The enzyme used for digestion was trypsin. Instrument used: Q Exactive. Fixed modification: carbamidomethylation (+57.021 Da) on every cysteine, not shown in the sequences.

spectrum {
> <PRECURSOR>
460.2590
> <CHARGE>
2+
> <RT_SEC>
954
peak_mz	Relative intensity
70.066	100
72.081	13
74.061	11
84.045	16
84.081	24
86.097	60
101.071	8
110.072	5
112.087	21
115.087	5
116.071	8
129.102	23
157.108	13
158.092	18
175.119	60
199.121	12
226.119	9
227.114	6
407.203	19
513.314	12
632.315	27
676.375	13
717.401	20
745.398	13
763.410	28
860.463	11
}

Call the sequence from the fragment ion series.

A precursor at m/z 460.2590 with charge 2+ means a neutral mass of 918.503 Da.

y series read C-terminus first; origin at water plus a proton (19.018):
y1 175.119: +156.101 = R
y? 513.314: +338.195 = a stretch of undetermined residues
y? 676.375: +163.061 = Y
y? 763.410: +87.035 = S
End of the y ladder to MH+: 156.10 = R

b series read N-terminus first; origin at a proton (1.007):
b? 407.203: +406.196 = a stretch of undetermined residues
b? 632.315: +225.112 = a gap (could be P + Q, in either order)
b? 745.398: +113.083 = L/I
Delta mass, final b ion to full peptide (MH+ minus water): 156.10 = R

Together the steps give RSY(225.112 Da)LR, with each open stretch written as its mass. I and L are not distinguished.

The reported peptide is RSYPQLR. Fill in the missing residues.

225.112: PQ, 225.111 by calculation
The whole peptide comes to 918.504 Da, against 918.503 measured.

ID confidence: very high
Interpreted peaks: 70.066 is imm. P, 84.045 is imm. Q-NH3, 86.097 is imm. L/I, 101.071 is imm. Q, 112.087 is imm. R-NH3, 157.108 is y1-H2O, 158.092 is y1-NH3, 175.119 is y1, 226.119 is internal PQ, 227.114 is b2-NH3, 407.203 is b3, 513.314 is y4, 632.315 is b5, 676.375 is y5, 717.401 is a6, 745.398 is b6, 763.410 is y6